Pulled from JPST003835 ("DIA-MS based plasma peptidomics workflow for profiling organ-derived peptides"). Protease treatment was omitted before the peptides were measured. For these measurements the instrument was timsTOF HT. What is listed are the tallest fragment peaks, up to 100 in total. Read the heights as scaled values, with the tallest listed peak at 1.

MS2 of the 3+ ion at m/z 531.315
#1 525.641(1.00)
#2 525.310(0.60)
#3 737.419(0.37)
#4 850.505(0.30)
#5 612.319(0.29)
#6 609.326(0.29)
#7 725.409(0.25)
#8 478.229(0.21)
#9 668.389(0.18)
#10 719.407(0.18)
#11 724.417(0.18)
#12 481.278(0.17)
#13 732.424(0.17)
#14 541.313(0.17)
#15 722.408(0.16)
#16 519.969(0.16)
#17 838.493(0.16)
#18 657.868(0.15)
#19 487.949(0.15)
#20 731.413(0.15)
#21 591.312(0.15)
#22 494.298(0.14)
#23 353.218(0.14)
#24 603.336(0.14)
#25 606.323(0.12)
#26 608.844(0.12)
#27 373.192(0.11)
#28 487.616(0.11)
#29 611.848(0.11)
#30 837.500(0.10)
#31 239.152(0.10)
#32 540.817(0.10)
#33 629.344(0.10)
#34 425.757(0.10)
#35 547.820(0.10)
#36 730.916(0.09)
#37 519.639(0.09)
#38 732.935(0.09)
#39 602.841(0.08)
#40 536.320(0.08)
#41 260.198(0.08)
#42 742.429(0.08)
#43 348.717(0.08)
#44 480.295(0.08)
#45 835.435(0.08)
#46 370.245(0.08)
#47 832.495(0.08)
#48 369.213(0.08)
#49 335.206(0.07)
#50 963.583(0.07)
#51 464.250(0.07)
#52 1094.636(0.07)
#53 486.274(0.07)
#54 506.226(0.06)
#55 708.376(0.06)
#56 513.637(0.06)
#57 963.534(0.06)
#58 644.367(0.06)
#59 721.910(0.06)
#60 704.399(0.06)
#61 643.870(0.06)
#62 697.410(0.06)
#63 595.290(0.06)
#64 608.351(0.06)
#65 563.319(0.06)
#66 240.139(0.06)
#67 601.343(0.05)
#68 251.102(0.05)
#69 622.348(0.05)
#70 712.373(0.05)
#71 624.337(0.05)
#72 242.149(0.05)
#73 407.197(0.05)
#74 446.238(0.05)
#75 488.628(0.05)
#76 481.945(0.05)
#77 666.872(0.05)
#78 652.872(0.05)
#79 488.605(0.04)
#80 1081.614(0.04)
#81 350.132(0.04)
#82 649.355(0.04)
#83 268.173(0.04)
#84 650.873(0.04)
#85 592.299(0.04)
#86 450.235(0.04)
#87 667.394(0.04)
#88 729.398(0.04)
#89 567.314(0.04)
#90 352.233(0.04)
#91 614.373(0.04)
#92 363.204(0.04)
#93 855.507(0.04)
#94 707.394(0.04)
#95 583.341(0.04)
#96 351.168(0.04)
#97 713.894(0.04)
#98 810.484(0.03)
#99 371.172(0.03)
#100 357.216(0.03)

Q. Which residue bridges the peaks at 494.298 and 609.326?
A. A difference of 115.028 is observed; it matches aspartate (D), residue mass 115.027.

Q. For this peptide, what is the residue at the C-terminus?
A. L/I, that is, leucine or isoleucine.

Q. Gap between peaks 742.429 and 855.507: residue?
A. The distance between the peaks is 113.078, which fits the residue mass of leucine or isoleucine (L/I), 113.084.

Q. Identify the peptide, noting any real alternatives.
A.
* QKLQMILKDYAKL: secure, 99%

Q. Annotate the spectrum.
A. 525.641 [precursor-NH3³⁺], 525.310 [precursor-H2O³⁺], 737.419 [y6], 850.505 [y7], 612.319 [b5-NH3], 609.326 [y5], 725.409 [b6-NH3], 478.229 [KDYA internal], 668.389 [y11²⁺], 719.407 [y6-H2O], 724.417 [b6-H2O], 481.278 [b4-NH3], 541.313 [b9-NH3²⁺], 722.408 [b12-NH3²⁺], 838.493 [b7-NH3], 657.868 [b11-H2O²⁺], 731.413 [b12²⁺ M+1], 591.312 [y5-H2O], 494.298 [y4], 353.218 [b3-NH3], 603.336 [y10-NH3²⁺], 373.192 [LQM internal], 611.848 [y10²⁺], 837.500 [b7-H2O], 239.152 [b2-H2O], 540.817 [b9-H2O²⁺], 629.344 [b5], 425.757 [y7²⁺], 547.820 [y9²⁺], 730.916 [b12²⁺], 602.841 [y10-H2O²⁺], 260.198 [y2], 742.429 [b6], 480.295 [b4-H2O], 370.245 [b3], 832.495 [y7-H2O], 369.213 [y6²⁺], 963.583 [y8], 1094.636 [y9], 486.274 [LQMI internal], 721.910 [b12-H2O²⁺], 622.348 [b10-H2O²⁺], 242.149 [LQ internal], 488.628 [y12³⁺], 666.872 [b11²⁺], 1081.614 [b9-NH3], 592.299 [y5-NH3], 352.233 [b3-H2O], 363.204 [b6-NH3²⁺], 855.507 [b7], 357.216 [LKD internal]